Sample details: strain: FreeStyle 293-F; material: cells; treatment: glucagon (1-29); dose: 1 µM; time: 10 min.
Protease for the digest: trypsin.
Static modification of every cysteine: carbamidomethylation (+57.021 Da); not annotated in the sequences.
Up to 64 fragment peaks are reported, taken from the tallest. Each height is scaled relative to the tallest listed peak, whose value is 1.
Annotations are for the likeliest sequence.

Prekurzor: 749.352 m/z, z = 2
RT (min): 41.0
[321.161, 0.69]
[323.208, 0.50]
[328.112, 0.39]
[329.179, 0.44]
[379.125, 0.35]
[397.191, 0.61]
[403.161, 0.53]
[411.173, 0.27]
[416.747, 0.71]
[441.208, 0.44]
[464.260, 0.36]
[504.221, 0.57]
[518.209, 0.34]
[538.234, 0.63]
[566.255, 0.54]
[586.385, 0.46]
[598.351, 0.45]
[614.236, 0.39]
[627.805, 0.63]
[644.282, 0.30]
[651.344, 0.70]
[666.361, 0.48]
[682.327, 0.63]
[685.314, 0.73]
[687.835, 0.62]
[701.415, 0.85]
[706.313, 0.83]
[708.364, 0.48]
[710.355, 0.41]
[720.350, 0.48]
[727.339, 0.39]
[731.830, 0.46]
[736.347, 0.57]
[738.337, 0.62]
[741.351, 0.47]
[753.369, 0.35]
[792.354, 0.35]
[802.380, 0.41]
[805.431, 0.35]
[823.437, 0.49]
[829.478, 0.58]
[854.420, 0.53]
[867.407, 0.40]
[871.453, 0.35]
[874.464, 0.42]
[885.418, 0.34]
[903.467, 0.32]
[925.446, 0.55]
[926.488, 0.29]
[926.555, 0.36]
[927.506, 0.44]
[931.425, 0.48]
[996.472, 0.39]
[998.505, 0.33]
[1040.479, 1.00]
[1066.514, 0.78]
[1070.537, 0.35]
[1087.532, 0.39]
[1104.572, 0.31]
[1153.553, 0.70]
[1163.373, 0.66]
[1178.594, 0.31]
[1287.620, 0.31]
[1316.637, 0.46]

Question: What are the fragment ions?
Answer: 753.369 (y6) | 854.420 (y7) | 925.446 (y8) | 1040.479 (y9) | 1153.553 (y10) | 627.805 (y11^2+) | 644.282 (b6) | 1066.514 (b10) | 328.112 (b3-NH3) | 727.339 (b7-H2O)

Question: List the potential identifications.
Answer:
* NETLDATHLAEFH (99%)

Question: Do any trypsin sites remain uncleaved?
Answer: Zero missed sites.

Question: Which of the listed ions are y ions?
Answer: y6, y7, y8, y9, y10 and y11.

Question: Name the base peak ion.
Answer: Ion y9 is the peak at m/z 1040.479: the last 9 residues (DATHLAEFH), charge 1+.